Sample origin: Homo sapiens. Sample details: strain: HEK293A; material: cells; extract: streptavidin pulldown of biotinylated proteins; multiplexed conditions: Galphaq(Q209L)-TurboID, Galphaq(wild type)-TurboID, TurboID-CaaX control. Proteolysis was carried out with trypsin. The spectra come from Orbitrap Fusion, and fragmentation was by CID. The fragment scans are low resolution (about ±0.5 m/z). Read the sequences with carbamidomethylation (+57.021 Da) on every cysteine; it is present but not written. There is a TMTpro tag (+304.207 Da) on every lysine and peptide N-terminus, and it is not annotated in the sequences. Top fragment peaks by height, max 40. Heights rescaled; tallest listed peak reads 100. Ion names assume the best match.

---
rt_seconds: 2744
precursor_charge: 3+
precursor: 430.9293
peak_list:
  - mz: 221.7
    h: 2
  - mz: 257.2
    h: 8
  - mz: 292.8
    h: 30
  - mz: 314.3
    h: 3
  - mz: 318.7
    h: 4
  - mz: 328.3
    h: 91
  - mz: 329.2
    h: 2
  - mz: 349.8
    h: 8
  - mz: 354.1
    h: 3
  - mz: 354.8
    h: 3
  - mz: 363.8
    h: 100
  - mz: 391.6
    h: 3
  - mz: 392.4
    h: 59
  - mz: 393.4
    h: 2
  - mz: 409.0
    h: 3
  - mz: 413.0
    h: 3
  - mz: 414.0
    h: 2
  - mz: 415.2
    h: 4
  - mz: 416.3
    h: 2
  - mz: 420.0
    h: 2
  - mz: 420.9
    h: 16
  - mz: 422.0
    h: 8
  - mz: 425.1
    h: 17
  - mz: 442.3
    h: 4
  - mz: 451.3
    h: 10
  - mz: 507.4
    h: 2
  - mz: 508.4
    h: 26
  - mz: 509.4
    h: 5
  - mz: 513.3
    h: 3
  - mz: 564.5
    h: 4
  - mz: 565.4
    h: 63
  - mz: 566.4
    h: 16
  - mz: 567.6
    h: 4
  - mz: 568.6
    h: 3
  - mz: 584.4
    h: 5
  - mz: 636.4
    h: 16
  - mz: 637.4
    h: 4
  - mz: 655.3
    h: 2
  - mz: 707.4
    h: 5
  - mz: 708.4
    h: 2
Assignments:
451.3  y(1)
508.4  y(2)
565.4  y(3)
636.4  y(4)
318.7  y(4)²⁺
707.4  y(5)
442.3  b(1)
513.3  b(2)
257.2  b(2)²⁺
584.4  b(3)
292.8  b(3)²⁺
655.3  b(4)
328.3  b(4)²⁺
363.8  b(5)²⁺
392.4  b(6)²⁺
420.9  b(7)²⁺
509.4  y(2) iso1
566.4  y(3) iso1
Matches: {"HAAAAGGK": "99%"}
Modifications: only the fixed ones; Calculated mass: 1289.7701 Da; Precursor error: -3.1 ppm; Bond coverage: 7 of 7; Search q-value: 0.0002; Measured neutral mass: 1289.766 Da